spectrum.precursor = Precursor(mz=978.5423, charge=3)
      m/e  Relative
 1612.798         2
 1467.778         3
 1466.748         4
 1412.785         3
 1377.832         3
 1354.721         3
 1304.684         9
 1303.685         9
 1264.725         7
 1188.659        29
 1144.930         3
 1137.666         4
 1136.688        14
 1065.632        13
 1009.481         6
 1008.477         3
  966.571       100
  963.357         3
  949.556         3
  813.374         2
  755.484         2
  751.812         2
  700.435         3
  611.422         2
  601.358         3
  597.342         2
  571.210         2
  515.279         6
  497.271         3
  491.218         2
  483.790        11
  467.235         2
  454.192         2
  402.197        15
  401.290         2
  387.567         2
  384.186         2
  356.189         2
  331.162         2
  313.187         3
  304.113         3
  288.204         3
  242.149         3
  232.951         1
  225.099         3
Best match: TTQAISQETLQNLQLQAVPNSGPIIIR
Certainty: very likely
Other candidates: n/a
Mods: none | Precursor mass error: +2.3 ppm | Intensity explained: 64% | Backbone bonds with an ion: 12 of 26 | Taxon: Homo sapiens | Observed mass: 2932.605 Da
Labelled peaks: y9 966.571, b4 402.197, y11 1136.688, y10 1065.632, y9^2+ 483.790, y12 1264.725, b5 515.279, y13 1377.832, y2 288.204, internal QAI 313.187, b5-18 497.271, y9-17 949.556, internal LQ 242.149, y7 755.484, b4-18 384.186, y5 611.422, b3 331.162, y3 401.290
Likely also present: SVSDTYDPYLDVALEIR (2+, m/z 978.49): y6 700.435, y10 1188.659, y11 1303.685, y12 1466.748

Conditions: Organism of origin: Homo sapiens. Sample details: method: label-free. Fragmentation technique: HCD.